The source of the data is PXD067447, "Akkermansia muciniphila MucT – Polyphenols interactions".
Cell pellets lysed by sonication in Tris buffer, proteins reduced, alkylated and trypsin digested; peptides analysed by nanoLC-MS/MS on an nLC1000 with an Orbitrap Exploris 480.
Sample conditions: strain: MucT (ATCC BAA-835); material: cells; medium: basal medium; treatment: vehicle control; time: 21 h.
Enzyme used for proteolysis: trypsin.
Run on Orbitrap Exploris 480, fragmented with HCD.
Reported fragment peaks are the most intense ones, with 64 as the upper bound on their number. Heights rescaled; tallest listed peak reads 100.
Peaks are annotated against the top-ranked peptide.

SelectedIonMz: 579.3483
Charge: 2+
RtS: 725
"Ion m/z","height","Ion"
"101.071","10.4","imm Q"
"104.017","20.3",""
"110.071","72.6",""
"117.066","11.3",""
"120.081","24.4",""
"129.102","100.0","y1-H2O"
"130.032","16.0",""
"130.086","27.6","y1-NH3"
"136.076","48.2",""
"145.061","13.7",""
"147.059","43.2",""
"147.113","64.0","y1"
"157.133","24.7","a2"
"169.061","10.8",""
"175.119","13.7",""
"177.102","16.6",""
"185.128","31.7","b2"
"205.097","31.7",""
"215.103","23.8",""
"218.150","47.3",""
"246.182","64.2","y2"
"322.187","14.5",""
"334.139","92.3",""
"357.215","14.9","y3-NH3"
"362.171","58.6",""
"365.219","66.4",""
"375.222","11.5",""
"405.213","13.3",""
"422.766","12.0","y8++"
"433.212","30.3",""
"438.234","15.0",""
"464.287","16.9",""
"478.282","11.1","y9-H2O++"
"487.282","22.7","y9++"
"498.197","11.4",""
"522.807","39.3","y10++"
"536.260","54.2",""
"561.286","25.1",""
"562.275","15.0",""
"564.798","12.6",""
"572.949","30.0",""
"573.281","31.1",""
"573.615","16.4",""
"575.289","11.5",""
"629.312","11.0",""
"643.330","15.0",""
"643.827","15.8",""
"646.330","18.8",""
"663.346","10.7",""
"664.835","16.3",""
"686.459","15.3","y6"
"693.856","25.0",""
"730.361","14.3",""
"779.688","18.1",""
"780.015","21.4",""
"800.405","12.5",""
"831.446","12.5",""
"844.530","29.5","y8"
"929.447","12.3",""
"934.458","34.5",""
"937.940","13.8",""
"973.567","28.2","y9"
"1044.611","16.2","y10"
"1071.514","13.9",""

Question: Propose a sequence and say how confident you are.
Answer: IAESAAKLQVK (0.99)
Probable second peptide in the scan: QGYTTIHCGKAHFGSK/3 at m/z 578.95, with y4 438.234, y6 646.330, y8 831.446, y9 934.458, y10 1071.514